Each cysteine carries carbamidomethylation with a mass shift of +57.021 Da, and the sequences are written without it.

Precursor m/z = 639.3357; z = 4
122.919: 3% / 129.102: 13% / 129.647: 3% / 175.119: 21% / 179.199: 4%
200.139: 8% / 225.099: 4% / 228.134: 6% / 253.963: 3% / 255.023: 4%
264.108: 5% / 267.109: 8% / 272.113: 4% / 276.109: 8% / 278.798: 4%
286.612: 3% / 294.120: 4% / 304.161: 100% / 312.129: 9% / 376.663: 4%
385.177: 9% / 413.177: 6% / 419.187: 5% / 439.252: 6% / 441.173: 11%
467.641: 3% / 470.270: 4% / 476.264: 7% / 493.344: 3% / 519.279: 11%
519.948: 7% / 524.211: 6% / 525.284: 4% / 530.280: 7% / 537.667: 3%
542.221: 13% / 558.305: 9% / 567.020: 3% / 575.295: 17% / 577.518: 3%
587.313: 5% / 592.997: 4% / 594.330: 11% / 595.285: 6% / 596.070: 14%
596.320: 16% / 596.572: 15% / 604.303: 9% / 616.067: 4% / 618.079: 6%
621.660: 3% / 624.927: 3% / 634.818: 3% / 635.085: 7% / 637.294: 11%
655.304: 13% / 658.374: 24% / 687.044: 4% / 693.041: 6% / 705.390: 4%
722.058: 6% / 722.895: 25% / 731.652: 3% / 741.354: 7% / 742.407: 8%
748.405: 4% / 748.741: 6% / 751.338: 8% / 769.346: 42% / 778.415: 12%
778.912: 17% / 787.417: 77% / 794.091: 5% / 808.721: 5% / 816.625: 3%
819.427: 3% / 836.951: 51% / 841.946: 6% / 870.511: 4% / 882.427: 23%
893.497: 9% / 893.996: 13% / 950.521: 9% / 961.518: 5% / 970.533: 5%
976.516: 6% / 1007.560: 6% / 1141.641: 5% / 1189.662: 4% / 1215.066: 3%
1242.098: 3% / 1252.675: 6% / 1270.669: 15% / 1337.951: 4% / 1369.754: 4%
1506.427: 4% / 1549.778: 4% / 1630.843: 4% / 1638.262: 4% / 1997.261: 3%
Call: SSHETLNIVEEKKRAEVGKDER
Match confidence: 99%
Modifications: none | Elemental formula: C106H180N34O39 | Theoretical neutral mass: 2553.3147 Da | Mass error: -0.4 ppm | Intensity explained: 64% | Backbone bonds with an ion: 15 of 21 | Protein match: Band 4.1-like protein 2 (EPB41L2, O43491) | Residues: 682-703 | Observed mass: 2553.314 Da | Order not fixed by the main ion series: S1-H3, R14-V17, G18-K19
Peak labels:
175.12: y1
304.16: y2
419.19: y3
604.30: y5
530.28: y9++
594.33: y10++
658.37: y11++
439.25: y11+++
722.90: y12++
787.42: y13++
525.28: y13+++
836.95: y14++
558.31: y14+++
893.50: y15++
950.52: y16++
705.39: y18+++
312.13: b3
441.17: b4
542.22: b5
655.30: b6
769.35: b7
385.18: b7++
882.43: b8
778.42: y13-H2O++
778.91: y13-NH3++
294.12: b3-H2O
524.21: b5-H2O
637.29: b6-H2O
751.34: b7-H2O
376.66: b7-NH3++
413.18: a4
741.35: a7
635.09: precursor-NH3++++
200.14: int LN-CO
225.10: int SH
228.13: int LN
267.11: int HE
894.00: y15++ 13C

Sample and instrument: The sample analysed here came from Homo sapiens. Sample details: clinical group: histologically normal; time: fetal; material: ovary; extract: basic reversed-phase peptide fractionation; method: basic reversed-phase fractionation, LTQ Orbitrap Elite; fraction: 18. Fragmented using HCD.